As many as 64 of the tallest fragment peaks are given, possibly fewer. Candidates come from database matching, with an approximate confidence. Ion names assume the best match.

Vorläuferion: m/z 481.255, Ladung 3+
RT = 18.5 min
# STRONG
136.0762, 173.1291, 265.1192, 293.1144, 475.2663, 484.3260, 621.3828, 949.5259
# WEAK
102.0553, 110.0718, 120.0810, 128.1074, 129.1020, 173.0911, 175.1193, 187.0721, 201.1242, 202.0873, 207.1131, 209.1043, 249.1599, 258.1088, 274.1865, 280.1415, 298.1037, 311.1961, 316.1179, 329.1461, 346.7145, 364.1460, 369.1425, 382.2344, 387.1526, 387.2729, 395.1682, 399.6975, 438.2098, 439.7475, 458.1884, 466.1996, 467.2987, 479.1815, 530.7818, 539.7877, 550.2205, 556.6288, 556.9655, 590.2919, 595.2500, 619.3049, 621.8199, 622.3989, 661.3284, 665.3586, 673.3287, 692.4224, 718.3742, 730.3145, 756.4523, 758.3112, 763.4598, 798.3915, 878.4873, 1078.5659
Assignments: 175.1193 y1 +R, 274.1865 y2 +V, 387.2729 y3 +I, 484.3260 y4 +P, 621.3828 y5 +H, 311.1961 y5++, 692.4224 y6 +A, 346.7145 y6++, 763.4598 y7 +A, 382.2344 y7++, 878.4873 y8 +D, 439.7475 y8++, 949.5259 y9 +A, 475.2663 y9++, 1078.5659 y10 +E, 539.7877 y10++, 201.1242 b2 +SL, 467.2987 y4-NH3, 530.7818 y10-H2O++, 173.1291 a2, 187.0721 AD internal, 209.1043 AH internal, 258.1088 ADA internal, 265.1192 YE-CO internal, 280.1415 AAH internal, 293.1144 YE internal, 329.1461 ADAA internal, 387.1526 EADA internal, 395.1682 DAAH internal, 479.1815 YEAD internal, 102.0553 imm. E, 110.0718 imm. H, 136.0762 imm. Y
Shortlist:
  SLYEADAAHPIVR: 99%
PTMs: none
Cleavages seen: 11 of 12
Source protein: Iron-sulfur cluster carrier protein (DVU_2109, Q72A88)
Position in protein: 298-310
Protein's organism: Nitratidesulfovibrio vulgaris

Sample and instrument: The study covers Nitratidesulfovibrio vulgaris str. Hildenborough and Methanococcus maripaludis S2. Sample conditions: material: whole cells; medium: CCMA medium, anaerobic, 37 °C; time: stationary phase. The peptides result from digestion with trypsin. The spectra come from Orbitrap Exploris 480, and fragmentation was by HCD.